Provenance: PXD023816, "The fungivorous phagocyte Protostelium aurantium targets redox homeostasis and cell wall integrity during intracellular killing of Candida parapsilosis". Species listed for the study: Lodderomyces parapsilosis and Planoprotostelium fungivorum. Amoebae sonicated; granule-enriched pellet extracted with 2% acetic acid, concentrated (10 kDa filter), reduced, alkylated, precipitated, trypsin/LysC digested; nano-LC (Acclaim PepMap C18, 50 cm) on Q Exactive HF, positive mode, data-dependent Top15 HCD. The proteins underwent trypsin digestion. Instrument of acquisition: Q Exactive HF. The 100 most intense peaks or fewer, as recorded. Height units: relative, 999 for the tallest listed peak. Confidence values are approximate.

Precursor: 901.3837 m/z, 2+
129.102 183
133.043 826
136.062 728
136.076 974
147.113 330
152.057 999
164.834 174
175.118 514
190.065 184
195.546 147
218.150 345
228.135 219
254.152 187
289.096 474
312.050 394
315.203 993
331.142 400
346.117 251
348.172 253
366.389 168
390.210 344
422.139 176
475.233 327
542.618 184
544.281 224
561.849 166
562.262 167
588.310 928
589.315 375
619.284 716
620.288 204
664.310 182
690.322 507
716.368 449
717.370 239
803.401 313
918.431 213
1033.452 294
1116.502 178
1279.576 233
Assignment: LGC(+57.02)QYM(+15.99)DDLAGSC(+57.02)PAK
ID confidence: 99%
Lower-ranked matches: none
Modifications: carbamidomethylation on C3, oxidation on M6 and carbamidomethylation on C13
Formula: C73H116N20O27S3
Theoretical neutral mass: 1800.7481 Da
Bond coverage: 11 of 15
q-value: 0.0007
Organism: Planoprotostelium fungivorum
Residues the ladder does not order: L1-C3, Q4-M6
Interpreted peaks: 147.113 -> y1, 218.150 -> y2, 315.203 -> y3, 475.233 -> y4, 562.262 -> y5, 619.284 -> y6, 690.322 -> y7, 803.401 -> y8, 918.431 -> y9, 1033.452 -> y10, 331.142 -> b3, 129.102 -> y1-H2O, 1116.502 -> y11-CH4SO, 346.117 -> internal GC(+57.02)Q, 133.043 -> C(cam) immonium, 136.076 -> Y immonium, 620.288 -> y6 M+1